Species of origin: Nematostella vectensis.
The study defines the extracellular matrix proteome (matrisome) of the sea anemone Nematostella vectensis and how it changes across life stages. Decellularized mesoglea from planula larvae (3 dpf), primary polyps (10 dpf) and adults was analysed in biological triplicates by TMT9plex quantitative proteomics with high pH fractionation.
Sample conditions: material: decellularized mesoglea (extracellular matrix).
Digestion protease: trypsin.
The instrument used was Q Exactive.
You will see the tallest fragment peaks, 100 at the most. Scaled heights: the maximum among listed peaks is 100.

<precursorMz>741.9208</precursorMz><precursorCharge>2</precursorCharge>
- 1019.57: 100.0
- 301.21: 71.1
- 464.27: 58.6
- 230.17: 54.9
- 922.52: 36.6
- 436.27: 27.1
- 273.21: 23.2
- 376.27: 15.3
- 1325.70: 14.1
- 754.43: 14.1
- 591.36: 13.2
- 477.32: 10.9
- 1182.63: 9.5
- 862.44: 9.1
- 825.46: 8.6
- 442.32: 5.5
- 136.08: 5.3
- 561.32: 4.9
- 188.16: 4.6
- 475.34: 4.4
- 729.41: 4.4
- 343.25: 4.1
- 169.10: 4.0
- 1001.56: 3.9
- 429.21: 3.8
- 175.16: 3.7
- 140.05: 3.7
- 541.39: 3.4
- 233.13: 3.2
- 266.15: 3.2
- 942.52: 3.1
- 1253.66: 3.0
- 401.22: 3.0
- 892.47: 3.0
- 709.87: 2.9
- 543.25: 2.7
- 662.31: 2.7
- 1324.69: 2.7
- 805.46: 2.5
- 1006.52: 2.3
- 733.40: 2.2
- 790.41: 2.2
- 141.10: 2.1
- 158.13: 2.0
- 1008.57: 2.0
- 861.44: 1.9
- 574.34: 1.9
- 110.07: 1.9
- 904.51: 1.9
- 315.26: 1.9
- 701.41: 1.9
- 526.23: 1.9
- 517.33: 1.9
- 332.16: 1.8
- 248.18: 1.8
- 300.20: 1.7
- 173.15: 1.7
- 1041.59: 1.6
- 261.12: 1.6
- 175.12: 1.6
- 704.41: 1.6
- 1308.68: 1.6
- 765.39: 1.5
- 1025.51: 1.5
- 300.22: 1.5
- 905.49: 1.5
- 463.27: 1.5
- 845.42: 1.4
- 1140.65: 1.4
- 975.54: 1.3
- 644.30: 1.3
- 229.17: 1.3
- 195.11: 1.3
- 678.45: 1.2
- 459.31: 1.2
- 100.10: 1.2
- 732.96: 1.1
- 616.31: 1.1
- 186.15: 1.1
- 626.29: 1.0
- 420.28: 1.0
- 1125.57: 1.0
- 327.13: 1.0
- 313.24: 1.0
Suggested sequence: [+229.1629]-AYPPAYNTK[+229.1629] [99%]
Modifications: a TMT 6/10/11-plex tag on the N-terminus and a TMT 6/10/11-plex tag on K9
Monoisotopic mass: 1481.8284 Da
Precursor error: -0.9 ppm
Explained intensity: 80%
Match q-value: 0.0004
From protein: Peptidase M14 domain-containing protein (NEMVEDRAFT_v1g234428, A7RT36)
Protein positions: 188-196
Protein's organism: Nematostella vectensis
Neutral mass: 1481.827 Da
Order taken from the database: none
Ions assigned:
376.27: y1 +K[+229.1629]
477.32: y2 +T
591.36: y3 +N
754.43: y4 +Y
825.46: y5 +A
922.52: y6 +P
1019.57: y7 +P
1182.63: y8 +Y
301.21: b1 +[+229.1629]-A
464.27: b2 +Y
561.32: b3 +P
729.41: b5 +PA
892.47: b6 +Y
1006.52: b7 +N
459.31: y2-H2O
574.34: y3-NH3
904.51: y6-H2O
905.49: y6-NH3
1001.56: y7-H2O
273.21: a1
436.27: a2
701.41: a5
733.40: p-NH3 2+
141.10: int. PA-CO
169.10: int. PA
195.11: int. PP
233.13: int. YP-CO
261.12: int. YP
266.15: int. PPA
332.16: int. PAY
429.21: int. YPPA
543.25: int. PPAYN
644.30: int. PPAYNT
136.08: imm. Y
230.17: whole tag